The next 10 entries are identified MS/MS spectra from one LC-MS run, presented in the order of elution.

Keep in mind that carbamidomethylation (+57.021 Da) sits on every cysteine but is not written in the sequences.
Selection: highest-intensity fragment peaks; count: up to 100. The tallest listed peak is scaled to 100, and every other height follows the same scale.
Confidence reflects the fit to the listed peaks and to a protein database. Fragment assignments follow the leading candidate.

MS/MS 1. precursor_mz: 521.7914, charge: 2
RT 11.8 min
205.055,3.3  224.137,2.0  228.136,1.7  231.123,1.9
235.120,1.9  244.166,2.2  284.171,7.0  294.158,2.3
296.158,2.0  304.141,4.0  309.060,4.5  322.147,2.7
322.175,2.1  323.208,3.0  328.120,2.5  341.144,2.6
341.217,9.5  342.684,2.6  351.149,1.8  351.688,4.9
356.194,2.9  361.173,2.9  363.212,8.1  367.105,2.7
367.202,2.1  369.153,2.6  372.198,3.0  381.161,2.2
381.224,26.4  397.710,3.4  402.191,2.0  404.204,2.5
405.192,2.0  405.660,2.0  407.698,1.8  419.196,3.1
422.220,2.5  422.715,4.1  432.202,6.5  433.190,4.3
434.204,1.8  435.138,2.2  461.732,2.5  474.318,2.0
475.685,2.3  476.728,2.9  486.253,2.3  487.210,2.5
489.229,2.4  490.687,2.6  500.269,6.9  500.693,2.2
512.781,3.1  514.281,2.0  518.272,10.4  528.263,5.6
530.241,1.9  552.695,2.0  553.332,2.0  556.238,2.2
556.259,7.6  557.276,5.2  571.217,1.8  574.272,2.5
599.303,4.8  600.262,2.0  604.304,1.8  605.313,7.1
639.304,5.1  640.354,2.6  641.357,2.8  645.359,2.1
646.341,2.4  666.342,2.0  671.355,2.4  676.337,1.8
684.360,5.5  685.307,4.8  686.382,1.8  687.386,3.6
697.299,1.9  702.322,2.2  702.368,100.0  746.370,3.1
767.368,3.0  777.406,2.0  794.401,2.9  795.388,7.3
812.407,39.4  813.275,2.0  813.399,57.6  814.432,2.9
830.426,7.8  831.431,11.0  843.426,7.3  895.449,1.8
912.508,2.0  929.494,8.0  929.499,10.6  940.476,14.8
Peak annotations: y6 at 702.368, y7-NH3 at 813.399, y3 at 381.224, b3 at 341.217, y3-H2O at 363.212, y8 at 929.494, y7 at 830.426, int PSHPH at 556.259, y5 at 605.313, y2 at 284.171, y4-H2O at 500.269, y6-H2O at 684.360, y6^2+ at 351.688, b3-H2O at 323.208, y6-H2O^2+ at 342.684, y5-H2O^2+ at 294.158, int HP at 235.120, int VQ at 228.136
ID: IVQPSHPHK [99%]
Chemical formula: C47H75N15O12
Backbone bonds with an ion: 6 of 8
Precursor neutral mass: 1041.568 Da

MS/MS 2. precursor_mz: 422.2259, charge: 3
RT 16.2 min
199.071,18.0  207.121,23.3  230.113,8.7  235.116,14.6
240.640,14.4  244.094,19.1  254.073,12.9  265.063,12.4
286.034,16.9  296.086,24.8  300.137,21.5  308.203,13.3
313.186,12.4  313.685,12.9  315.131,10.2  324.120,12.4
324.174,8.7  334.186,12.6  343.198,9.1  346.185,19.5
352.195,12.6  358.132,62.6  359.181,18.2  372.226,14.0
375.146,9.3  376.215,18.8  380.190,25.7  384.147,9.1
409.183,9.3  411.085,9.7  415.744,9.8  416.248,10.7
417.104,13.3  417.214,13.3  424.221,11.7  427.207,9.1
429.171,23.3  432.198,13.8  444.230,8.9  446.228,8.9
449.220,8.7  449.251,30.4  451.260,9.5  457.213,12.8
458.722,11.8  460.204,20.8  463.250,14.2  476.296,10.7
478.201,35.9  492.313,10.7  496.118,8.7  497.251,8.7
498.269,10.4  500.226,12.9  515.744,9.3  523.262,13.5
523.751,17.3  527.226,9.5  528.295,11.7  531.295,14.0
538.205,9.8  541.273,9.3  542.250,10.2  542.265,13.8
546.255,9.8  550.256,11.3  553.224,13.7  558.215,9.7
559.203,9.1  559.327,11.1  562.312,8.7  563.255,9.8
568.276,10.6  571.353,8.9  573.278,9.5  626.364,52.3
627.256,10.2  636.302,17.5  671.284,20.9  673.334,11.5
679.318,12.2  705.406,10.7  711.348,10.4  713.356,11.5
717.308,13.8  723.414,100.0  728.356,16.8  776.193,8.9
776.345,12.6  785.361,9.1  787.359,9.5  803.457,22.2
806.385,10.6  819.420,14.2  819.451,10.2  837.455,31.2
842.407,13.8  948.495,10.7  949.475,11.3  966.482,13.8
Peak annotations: y6 at 723.414, y5 at 626.364, y7 at 837.455, y3 at 376.215, y8 at 966.482, y5^2+ at 313.685, y8-NH3 at 949.475, y6-H2O at 705.406, y8-H2O at 948.495, b5 at 542.250, y7-H2O at 819.451
ID: LANENPHLTQK [98%]
Chemical formula: C54H89N17O18
Backbone bonds with an ion: 5 of 10
Precursor neutral mass: 1263.656 Da

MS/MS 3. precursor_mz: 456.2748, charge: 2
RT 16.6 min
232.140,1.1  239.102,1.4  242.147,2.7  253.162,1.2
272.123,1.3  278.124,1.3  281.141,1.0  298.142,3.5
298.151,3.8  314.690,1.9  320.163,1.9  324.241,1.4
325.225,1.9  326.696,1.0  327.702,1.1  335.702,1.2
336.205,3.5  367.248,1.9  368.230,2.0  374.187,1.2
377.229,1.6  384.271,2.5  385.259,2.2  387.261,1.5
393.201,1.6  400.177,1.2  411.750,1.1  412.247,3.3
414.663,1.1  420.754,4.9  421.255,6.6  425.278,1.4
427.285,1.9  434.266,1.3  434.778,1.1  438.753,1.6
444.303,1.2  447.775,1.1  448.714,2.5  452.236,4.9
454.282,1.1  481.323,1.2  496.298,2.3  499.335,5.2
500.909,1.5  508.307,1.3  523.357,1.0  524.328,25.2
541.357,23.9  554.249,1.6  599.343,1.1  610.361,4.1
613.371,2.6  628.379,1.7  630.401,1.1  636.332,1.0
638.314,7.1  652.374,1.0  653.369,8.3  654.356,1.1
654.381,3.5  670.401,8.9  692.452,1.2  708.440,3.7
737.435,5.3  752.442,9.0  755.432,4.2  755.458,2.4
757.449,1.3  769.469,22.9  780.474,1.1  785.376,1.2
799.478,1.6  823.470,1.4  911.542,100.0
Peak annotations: precursor at 911.542, y4-NH3 at 524.328, y4 at 541.357, y6 at 769.469, y6-NH3 at 752.442, y5 at 670.401, y5-NH3 at 653.369, b7 at 737.435, y7^2+ at 420.754, y7-NH3^2+ at 412.247, b3 at 242.147, y3-NH3 at 427.285, y7-NH3 at 823.470, y5^2+ at 335.702, y3 at 444.303, y7-H2O^2+ at 411.750, y5-H2O^2+ at 326.696
ID: AAVEPLRR [99%]
Chemical formula: C39H70N14O11
Backbone bonds with an ion: 6 of 7
Precursor neutral mass: 910.535 Da

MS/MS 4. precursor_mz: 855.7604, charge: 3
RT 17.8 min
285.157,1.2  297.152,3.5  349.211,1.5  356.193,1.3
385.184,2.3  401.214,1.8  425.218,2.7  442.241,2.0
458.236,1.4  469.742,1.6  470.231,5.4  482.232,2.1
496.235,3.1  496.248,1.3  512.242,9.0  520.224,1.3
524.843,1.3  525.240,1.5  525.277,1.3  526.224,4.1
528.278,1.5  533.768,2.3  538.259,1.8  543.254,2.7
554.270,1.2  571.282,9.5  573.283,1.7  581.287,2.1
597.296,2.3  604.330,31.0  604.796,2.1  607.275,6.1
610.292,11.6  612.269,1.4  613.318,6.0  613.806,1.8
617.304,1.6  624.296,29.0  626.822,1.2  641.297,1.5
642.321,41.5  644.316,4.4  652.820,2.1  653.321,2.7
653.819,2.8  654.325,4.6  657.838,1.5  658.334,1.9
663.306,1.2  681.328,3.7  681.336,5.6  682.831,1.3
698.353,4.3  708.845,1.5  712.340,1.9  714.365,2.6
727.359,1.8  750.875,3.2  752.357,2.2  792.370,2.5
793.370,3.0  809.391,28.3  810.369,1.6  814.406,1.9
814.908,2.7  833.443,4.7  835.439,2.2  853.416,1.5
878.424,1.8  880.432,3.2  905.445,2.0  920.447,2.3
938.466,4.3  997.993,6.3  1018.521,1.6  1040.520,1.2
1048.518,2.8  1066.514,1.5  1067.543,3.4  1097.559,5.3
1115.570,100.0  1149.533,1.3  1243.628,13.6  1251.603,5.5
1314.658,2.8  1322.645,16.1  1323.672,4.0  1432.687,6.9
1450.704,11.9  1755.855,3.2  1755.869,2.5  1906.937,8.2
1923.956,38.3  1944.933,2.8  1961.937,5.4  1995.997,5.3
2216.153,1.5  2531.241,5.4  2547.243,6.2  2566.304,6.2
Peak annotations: y11 at 1115.570, b7 at 642.321, y19 at 1923.956, y6 at 604.330, b14 at 1322.645, y12 at 1243.628, b15 at 1450.704, int PAQQGQ at 610.292, b6 at 571.282, y19-NH3 at 1906.937, b15-H2O at 1432.687, y20^2+ at 997.993, y12-H2O^2+ at 613.318, b13 at 1251.603, b5 at 470.231, b20 at 1961.937, y11-H2O at 1097.559, y8 at 833.443, b10 at 938.466, y17 at 1755.855, b9-NH3 at 793.370, y21^2+ at 1048.518, y13 at 1314.658, b20-NH3 at 1944.933, y16^2+ iso1 at 814.908, int PAQQ at 425.218, y7-H2O at 714.365, int AQQG at 385.184, b10-H2O at 920.447, int PAQQG at 482.232, y18-NH3^2+ at 905.445, a5 at 442.241, y13^2+ iso1 at 658.334, y16^2+ at 814.406, y17^2+ at 878.424, y12-NH3^2+ at 613.806, y10 at 1018.521, y3 at 349.211, y13^2+ at 657.838, b11 at 1066.514, b3 at 285.157
ID: VNAGQTAPAQQGQAQPGQTQPGTTTK [99%]
Chemical formula: C105H173N35O40
Backbone bonds with an ion: 14 of 25
Precursor neutral mass: 2564.259 Da

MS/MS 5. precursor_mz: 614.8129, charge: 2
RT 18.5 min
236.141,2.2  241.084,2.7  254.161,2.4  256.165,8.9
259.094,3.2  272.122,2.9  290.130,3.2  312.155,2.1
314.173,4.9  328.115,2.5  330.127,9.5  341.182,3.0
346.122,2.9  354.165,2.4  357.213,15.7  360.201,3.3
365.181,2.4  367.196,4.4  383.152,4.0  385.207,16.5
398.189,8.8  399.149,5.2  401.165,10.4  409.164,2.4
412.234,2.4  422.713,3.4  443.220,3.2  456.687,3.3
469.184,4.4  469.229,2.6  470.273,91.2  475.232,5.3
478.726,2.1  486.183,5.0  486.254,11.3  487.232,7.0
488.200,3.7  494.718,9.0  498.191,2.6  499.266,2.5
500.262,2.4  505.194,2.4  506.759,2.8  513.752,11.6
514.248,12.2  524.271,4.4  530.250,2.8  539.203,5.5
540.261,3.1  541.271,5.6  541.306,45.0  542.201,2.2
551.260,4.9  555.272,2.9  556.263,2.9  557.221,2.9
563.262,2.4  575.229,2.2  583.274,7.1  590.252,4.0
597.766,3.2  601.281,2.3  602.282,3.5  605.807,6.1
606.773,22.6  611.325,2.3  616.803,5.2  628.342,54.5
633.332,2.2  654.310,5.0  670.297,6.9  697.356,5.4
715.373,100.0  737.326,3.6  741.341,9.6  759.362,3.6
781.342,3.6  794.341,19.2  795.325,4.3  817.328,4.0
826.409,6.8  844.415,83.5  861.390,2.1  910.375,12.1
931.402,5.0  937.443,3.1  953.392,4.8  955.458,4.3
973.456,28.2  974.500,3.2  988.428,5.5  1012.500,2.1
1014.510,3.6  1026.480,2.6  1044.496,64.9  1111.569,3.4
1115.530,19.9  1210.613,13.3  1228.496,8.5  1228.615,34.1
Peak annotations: y7 at 715.373, y4 at 470.273, y8 at 844.415, y10 at 1044.496, y6 at 628.342, y5 at 541.306, precursor at 1228.615, y9 at 973.456, y11 at 1115.530, b4 at 385.207, a4 at 357.213, b5 at 514.248, y10-H2O^2+ at 513.752, a5 at 486.254, int AAEE at 401.165, b8-H2O at 741.341, int AEE at 330.127, b3 at 256.165, b6-H2O at 583.274, y9^2+ at 487.232, b7-H2O at 670.297, y8-H2O at 826.409, precursor-H2O^2+ at 605.807, y7-H2O at 697.356, b4-H2O at 367.196, y9-H2O at 955.458, b8 at 759.362, y8^2+ at 422.713, int EE at 259.094, int EES at 346.122, int AAE at 272.122, b10^2+ at 506.759, y10-H2O at 1026.480, int EES-H2O at 328.115, int PR at 254.161, b6 at 601.281, y9-NH3^2+ at 478.726, b10 at 1012.500
ID: LAAEESSAPRPT [99%]
Chemical formula: C51H85N15O20
Backbone bonds with an ion: 9 of 11
Precursor neutral mass: 1227.611 Da

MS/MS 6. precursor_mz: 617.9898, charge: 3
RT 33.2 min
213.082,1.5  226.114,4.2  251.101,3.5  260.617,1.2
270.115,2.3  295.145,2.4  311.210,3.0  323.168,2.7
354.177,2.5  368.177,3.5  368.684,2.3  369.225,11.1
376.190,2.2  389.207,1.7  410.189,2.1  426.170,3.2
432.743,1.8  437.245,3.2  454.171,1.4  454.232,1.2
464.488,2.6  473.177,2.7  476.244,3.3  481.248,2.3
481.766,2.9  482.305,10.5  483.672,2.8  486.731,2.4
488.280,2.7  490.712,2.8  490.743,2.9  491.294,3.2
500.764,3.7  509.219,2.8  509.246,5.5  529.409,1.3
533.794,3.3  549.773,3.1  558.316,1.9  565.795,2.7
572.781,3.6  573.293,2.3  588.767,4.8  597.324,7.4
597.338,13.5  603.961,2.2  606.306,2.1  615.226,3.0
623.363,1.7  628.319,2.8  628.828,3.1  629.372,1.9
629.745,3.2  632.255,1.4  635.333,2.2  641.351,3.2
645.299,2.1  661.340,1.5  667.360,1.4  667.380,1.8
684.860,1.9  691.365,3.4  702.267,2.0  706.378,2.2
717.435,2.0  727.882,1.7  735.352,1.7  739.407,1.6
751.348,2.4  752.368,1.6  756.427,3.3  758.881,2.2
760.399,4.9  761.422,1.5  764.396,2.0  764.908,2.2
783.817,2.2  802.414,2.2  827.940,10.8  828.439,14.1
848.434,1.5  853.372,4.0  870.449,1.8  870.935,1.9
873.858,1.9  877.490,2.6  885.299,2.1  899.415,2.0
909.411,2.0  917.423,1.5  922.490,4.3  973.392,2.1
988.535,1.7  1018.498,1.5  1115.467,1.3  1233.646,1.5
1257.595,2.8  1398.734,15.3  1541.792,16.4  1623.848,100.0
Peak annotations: y15 at 1623.848, y12 at 1398.734, y5 at 597.338, y3 at 369.225, y4 at 482.305, y6 at 760.399, y12-NH3^2+ at 691.365, y7^2+ at 437.245, b12^2+ at 628.319, b10-H2O^2+ at 481.248, y9^2+ at 558.316, b5 at 454.232
ID: IDPGAPADKNLYDLPPR [99%]
Chemical formula: C83H130N22O26
Backbone bonds with an ion: 8 of 16
Precursor neutral mass: 1850.948 Da

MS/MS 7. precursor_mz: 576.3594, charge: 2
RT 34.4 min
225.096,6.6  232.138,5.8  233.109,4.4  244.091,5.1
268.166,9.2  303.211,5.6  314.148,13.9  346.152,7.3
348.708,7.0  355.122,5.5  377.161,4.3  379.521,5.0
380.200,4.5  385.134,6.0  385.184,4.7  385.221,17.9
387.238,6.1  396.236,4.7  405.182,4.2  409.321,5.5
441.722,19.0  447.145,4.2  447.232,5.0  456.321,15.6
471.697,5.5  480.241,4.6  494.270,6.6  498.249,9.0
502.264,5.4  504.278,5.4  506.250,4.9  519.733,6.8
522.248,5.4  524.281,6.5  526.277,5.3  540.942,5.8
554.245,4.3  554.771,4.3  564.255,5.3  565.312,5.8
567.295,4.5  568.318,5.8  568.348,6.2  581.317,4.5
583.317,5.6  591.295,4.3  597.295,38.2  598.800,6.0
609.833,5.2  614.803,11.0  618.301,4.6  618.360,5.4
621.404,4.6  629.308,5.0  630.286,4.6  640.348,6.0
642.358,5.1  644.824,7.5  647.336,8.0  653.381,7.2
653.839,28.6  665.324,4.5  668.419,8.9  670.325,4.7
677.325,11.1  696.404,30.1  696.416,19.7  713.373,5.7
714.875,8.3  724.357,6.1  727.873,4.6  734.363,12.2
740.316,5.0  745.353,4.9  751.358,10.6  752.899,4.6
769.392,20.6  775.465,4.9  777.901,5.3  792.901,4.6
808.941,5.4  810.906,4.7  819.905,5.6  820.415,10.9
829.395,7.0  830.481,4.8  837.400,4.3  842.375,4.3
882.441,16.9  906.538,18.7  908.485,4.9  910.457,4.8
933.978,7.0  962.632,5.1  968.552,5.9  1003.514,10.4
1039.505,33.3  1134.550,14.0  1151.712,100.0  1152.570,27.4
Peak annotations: precursor at 1151.712, b6 at 696.404, b8 at 906.538, b3 at 385.221, y4 at 456.321, b6^2+ at 348.708, b5-H2O at 565.312, b5 at 583.317
ID: RLDPTLPLVK [90%]
Chemical formula: C53H94N14O14
Backbone bonds with an ion: 4 of 9
Precursor neutral mass: 1150.704 Da

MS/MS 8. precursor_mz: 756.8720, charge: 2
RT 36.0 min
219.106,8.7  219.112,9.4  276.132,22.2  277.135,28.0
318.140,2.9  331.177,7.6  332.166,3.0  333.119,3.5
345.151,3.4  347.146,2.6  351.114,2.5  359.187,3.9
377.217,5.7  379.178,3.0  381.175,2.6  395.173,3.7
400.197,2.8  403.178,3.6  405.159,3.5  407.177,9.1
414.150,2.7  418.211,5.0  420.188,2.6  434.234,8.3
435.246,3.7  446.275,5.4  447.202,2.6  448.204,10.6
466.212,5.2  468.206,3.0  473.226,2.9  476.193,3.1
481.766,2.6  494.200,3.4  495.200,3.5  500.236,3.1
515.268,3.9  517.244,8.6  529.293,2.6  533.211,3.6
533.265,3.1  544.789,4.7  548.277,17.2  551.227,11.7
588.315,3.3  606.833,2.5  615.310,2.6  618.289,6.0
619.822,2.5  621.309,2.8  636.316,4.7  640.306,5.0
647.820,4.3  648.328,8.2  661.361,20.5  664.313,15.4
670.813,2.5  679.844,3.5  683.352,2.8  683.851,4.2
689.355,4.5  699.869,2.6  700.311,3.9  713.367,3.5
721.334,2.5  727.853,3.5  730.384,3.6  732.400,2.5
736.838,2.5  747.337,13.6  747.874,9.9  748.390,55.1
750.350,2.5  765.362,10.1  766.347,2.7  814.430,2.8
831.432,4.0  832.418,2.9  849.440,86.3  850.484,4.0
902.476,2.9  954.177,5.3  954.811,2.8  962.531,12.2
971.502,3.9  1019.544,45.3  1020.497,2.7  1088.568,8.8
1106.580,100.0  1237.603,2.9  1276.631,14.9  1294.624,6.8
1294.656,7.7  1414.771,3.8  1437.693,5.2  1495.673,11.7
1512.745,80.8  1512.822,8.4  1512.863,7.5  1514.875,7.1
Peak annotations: y11 at 1106.580, y8 at 849.440, precursor at 1512.745, y7 at 748.390, y10 at 1019.544, b3 at 276.132, y6 at 661.361, y5 at 548.277, b7 at 664.313, y13-H2O at 1276.631, b8-H2O at 747.337, y9 at 962.531, b6 at 551.227, b8 at 765.362, precursor-H2O^2+ at 747.874, b2 at 219.112, b4 at 407.177, y11-H2O at 1088.568, y4 at 434.234, y13 at 1294.656, y3 at 377.217, a5 at 466.212, a7 at 636.316, y11-H2O^2+ at 544.789, y13^2+ at 647.820, y14^2+ iso1 at 683.851, y8-H2O at 831.432, b6-H2O at 533.211, y7-H2O at 730.384, int GMSG at 333.119, b5 at 494.200, b5-H2O at 476.193, a4 at 379.178, y8-NH3 at 832.418, b13 at 1237.603, y14^2+ at 683.352, y9^2+ at 481.766
ID: FAGMSGLTSLNGTTR [90%]
Chemical formula: C63H105N19O22S
Backbone bonds with an ion: 13 of 14
Precursor neutral mass: 1511.729 Da

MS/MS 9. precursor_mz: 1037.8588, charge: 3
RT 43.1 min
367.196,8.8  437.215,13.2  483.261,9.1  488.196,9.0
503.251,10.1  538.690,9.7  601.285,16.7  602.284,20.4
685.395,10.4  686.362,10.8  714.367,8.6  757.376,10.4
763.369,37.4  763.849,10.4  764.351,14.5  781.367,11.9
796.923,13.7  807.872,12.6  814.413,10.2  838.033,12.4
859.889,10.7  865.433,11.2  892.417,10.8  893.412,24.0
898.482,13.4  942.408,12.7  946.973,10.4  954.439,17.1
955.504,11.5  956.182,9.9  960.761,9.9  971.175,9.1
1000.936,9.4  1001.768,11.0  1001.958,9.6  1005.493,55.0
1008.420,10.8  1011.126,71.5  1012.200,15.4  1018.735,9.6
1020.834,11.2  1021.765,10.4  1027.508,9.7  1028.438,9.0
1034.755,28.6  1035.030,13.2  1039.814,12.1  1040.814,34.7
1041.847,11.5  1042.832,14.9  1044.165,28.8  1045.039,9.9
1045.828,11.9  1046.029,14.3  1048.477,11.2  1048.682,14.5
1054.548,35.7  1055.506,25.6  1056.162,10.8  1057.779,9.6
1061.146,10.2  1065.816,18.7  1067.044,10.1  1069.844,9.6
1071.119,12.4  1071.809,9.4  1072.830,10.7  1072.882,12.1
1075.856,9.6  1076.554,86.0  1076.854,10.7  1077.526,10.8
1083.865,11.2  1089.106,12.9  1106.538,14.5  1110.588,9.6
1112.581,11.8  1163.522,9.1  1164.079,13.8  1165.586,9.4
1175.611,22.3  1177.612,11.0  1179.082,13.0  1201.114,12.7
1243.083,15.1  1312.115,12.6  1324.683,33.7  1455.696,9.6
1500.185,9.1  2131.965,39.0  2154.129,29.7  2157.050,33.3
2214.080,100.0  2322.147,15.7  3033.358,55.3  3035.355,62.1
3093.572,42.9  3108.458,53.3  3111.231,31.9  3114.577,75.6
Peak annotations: y20 at 2214.080, y9 at 1005.493, y7 at 763.369, y19 at 2157.050, b6 at 601.285, y10 at 1106.538, y21^2+ at 1164.079, b9 at 898.482, y3 at 437.215, b10 at 955.504, y8 at 892.417, b18^2+ at 946.973, y9^2+ at 503.251, b20-H2O^2+ at 1045.039, b21^2+ at 1110.588, b7 at 714.367
ID: AELSEAIALGPEHVSPYQLTIEPGTAFDR [90%]
Chemical formula: C139H215N35O46
Backbone bonds with an ion: 11 of 28
Precursor neutral mass: 3110.555 Da

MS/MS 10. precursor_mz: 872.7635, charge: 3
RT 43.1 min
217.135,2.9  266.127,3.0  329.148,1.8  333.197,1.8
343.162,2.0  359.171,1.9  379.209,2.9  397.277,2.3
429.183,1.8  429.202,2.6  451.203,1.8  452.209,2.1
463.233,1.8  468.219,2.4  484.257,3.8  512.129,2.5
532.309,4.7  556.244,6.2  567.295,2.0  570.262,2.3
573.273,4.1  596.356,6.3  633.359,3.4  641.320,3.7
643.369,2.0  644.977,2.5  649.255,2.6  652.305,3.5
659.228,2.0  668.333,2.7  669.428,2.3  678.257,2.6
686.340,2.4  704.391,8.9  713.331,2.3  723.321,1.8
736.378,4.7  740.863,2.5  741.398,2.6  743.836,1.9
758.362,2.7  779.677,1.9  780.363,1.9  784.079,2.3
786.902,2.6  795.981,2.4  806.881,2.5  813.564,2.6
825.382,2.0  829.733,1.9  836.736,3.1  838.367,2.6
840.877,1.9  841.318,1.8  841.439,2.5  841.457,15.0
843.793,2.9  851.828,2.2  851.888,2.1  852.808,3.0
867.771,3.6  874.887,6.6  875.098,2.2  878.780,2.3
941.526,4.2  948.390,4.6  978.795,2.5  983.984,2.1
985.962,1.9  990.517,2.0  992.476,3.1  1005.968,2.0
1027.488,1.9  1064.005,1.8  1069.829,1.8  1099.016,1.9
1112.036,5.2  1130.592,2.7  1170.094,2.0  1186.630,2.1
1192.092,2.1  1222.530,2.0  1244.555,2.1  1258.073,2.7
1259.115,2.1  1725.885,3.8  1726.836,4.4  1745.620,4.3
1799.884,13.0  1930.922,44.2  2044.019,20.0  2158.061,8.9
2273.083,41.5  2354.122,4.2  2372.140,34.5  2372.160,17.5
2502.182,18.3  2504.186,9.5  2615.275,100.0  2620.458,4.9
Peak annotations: y17 at 1930.922, y20 at 2273.083, y18 at 2044.019, y21 at 2372.160, y8 at 841.457, y16 at 1799.884, y19 at 2158.061, y7 at 704.391, b5-NH3 at 556.244, y5 at 532.309, y21-H2O at 2354.122, b5 at 573.273, y6 at 633.359, b17^2+ at 992.476, a2 at 217.135, b6-H2O at 668.333, y11-H2O at 1186.630, int DNL at 343.162, b9-H2O at 1027.488, int VDN at 329.148
ID: LMVDNLMDLTHETYVHATSIGQK [90%]
Chemical formula: C113H182N30O37S2
Backbone bonds with an ion: 10 of 22
Precursor neutral mass: 2615.269 Da

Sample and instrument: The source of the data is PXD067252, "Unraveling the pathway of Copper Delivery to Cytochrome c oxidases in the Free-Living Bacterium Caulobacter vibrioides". The sample was taken from Caulobacter vibrioides NA1000. Sample details: strain: NA1000; material: whole cells. Enzymatic digestion was performed using trypsin. Spectra were acquired on timsTOF Pro.